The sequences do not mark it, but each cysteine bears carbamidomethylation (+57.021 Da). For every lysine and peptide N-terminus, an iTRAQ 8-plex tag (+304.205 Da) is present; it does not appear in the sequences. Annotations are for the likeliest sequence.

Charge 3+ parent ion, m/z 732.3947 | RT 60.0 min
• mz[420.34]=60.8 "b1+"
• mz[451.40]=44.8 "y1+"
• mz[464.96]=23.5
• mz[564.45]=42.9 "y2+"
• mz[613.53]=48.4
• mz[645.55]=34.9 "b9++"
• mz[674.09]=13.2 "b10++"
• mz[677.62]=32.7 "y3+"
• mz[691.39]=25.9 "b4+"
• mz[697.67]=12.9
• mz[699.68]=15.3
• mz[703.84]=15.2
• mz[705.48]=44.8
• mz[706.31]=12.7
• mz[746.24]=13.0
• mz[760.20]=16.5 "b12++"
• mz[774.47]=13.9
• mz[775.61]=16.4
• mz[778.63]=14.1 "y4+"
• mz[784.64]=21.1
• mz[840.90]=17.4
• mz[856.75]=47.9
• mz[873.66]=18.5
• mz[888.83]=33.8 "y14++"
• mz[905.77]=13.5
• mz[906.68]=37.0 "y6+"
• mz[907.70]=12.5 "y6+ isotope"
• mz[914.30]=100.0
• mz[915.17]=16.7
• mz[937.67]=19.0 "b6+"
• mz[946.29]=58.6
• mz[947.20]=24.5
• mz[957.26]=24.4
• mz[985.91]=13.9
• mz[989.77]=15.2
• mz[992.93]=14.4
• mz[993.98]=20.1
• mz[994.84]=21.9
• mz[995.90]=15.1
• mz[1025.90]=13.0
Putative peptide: DASLM(ox)VTNDGATILK plus a sodium ion in place of a proton (+21.982 Da), site not determined
Confidence in the match: fairly high
Precursor neutral mass: 2194.162 Da

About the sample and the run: In terms of species, the sample is from Rattus rattus. Experimental condition: material: INS-1E insulinoma cells; strain: INS-1E. The digest was prepared with trypsin. MS2 spectra: CID, acquired on LTQ Orbitrap Velos. The fragment scans are low resolution (about ±0.5 m/z).